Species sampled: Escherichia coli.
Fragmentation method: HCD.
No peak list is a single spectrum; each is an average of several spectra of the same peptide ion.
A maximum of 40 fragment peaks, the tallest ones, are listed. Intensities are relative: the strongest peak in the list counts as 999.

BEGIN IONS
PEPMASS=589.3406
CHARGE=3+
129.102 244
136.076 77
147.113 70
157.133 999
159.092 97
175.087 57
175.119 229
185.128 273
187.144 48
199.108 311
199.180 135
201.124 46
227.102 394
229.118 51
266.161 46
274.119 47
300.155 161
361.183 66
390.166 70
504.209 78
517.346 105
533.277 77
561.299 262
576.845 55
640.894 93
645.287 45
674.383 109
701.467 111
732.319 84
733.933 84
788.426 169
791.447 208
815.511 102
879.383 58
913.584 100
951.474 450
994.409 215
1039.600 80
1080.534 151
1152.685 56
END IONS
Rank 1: AIDWKLSHNIATLKR
Est. probability: 0.99
Could also be: none
Molecular formula: C80H132N24O21
Calculated mass: 1764.9999 Da
Explained intensity: 46%
Bond coverage: 9 of 14
From protein: Iron-sulfur cluster carrier protein (mrp, P0AF08)
Organism: Escherichia coli
Order not fixed by the main ion series: A1-I2, S7-H8, I10-A11, T12-K14
Fragment ions: 157.133 is a2; 159.092 is immonium W; 175.119 is y1; 185.128 is b2; 201.124 is int(LS); 229.118 is int(ID); 300.155 is b3; 517.346 is y4; 533.277 is b9(2+); 576.845 is y10(2+); 640.894 is y11(2+); 701.467 is y6; 733.933 is y12(2+); 791.447 is y13(2+); 815.511 is y7; 1039.600 is y9; 1152.685 is y10